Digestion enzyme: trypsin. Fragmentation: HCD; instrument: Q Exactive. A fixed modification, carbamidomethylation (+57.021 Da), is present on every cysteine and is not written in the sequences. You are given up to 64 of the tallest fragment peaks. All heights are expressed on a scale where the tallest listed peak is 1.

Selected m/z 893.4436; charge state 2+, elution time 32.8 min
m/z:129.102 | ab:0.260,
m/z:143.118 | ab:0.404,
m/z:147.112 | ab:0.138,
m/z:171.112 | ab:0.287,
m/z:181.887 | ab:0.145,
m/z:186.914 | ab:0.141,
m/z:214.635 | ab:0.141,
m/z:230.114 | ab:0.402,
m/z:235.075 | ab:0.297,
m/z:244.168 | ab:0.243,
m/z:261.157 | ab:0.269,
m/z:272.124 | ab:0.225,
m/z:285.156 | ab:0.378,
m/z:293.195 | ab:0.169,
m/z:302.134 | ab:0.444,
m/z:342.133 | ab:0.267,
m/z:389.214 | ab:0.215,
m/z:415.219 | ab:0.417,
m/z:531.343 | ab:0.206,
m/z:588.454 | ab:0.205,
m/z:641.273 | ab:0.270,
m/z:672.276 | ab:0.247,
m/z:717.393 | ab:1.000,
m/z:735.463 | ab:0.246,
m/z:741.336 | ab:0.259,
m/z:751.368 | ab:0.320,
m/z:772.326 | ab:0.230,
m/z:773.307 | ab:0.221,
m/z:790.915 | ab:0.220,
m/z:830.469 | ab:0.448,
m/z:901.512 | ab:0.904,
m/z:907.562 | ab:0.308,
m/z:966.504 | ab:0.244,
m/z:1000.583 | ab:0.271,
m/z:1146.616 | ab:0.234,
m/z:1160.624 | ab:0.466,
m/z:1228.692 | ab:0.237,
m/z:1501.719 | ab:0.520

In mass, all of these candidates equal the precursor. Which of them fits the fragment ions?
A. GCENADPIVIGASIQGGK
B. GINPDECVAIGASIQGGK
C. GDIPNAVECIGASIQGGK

The answer is GINPDECVAIGASIQGGK, option B. How many b and y ions match? 5 for A, 12 for B and 5 for C.

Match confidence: confident, 99%
Fragment assignments: 129.102: y1-H2O; 143.118: a2; 147.112: y1; 171.112: b2; 261.157: y3; 285.156: b3; 389.214: y4; 717.393: y8; 751.368: y15(2+); 830.469: y9; 901.512: y10; 1000.583: y11; 1160.624: y12; 1501.719: y15